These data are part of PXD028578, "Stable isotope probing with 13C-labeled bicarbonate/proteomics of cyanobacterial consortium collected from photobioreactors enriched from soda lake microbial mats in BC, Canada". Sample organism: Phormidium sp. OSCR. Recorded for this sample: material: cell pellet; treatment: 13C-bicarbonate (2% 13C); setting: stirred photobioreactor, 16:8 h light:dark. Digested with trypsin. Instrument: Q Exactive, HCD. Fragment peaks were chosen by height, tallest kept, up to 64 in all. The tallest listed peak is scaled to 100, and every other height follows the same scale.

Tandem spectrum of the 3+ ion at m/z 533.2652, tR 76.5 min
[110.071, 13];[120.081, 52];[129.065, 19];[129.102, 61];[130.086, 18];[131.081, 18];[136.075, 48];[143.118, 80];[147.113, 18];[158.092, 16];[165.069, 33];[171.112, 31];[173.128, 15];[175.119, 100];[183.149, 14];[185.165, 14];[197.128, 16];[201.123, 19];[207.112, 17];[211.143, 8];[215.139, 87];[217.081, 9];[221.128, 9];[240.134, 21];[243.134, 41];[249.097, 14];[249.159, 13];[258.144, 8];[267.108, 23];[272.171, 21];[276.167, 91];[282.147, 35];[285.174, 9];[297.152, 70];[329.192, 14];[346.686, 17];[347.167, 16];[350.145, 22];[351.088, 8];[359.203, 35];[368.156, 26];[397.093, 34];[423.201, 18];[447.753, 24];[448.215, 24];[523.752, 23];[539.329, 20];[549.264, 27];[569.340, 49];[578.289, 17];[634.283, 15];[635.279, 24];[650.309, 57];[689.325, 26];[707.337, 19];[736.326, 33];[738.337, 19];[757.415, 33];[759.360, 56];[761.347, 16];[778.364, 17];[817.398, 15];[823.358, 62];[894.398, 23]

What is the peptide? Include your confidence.
1) EHTPIELQTTTGDR [confident]

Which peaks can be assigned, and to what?
175.12 y1; 347.17 y3; 448.22 y4; 549.26 y5; 650.31 y6; 778.36 y7; 267.11 b2; 368.16 b3; 578.29 b5; 707.34 b6; 158.09 y1-NH3; 761.35 y7-NH3; 249.10 b2-H2O; 350.15 b3-H2O; 689.33 b6-H2O; 110.07 immonium H

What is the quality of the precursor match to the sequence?
We calculate m/z 533.2654, so the error is -0.4 ppm.

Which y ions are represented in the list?
y1, y3, y4, y5, y6 and y7.

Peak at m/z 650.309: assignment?
m/z 650.309 is identified as y6, representing the last 6 residues (TTTGDR), charge 1+.

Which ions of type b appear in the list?
b2, b3, b5 and b6.